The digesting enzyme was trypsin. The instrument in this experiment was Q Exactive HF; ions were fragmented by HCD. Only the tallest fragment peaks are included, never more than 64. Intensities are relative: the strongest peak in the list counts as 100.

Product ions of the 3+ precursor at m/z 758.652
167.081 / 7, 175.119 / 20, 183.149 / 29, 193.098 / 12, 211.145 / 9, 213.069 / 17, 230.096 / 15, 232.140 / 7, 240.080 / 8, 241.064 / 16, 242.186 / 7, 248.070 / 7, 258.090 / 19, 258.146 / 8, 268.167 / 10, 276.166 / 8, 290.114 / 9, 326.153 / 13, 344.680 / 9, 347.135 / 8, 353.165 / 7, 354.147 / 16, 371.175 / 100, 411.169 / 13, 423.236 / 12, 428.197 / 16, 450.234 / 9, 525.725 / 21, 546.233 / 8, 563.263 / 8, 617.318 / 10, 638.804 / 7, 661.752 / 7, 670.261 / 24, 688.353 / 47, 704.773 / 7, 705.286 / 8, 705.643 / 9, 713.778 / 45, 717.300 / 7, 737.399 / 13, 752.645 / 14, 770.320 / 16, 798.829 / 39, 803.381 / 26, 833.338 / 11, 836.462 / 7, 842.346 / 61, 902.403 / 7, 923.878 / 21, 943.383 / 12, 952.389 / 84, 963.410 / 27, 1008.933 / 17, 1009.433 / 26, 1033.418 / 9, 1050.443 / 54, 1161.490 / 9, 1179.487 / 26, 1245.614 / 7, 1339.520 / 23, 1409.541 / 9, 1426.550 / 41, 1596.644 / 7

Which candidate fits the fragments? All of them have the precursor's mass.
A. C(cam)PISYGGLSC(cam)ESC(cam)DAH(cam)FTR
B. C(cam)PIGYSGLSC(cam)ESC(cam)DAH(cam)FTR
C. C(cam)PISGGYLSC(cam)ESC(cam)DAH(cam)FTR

B. b and y ions with a match: 22 for A, 25 for B and 20 for C.

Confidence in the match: strong
Fragment matches:
m/z 175.119: y1
m/z 276.166: y2
m/z 423.236: y3
m/z 617.318: y4
m/z 688.353: y5
m/z 344.680: y5++
m/z 803.381: y6
m/z 963.410: y7
m/z 1050.443: y8
m/z 525.725: y8++
m/z 1179.487: y9
m/z 1339.520: y10
m/z 670.261: y10++
m/z 1426.550: y11
m/z 713.778: y11++
m/z 770.320: y12++
m/z 1596.644: y13
m/z 798.829: y13++
m/z 842.346: y14++
m/z 923.878: y15++
m/z 952.389: y16++
m/z 1008.933: y17++
m/z 258.090: b2
m/z 371.175: b3
m/z 428.197: b4
m/z 1033.418: y8-NH3
m/z 661.752: y10-NH3++
m/z 704.773: y11-H2O++
m/z 833.338: y14-H2O++
m/z 943.383: y16-H2O++
m/z 240.080: b2-H2O
m/z 353.165: b3-H2O
m/z 717.300: b7-H2O
m/z 230.096: a2
m/z 752.645: prec-H2O+++
m/z 183.149: internal PI-CO
m/z 211.145: internal PI
m/z 248.070: internal SC(cam)
m/z 258.146: internal SGL
m/z 268.167: internal PIG
m/z 1009.433: y17++ isotope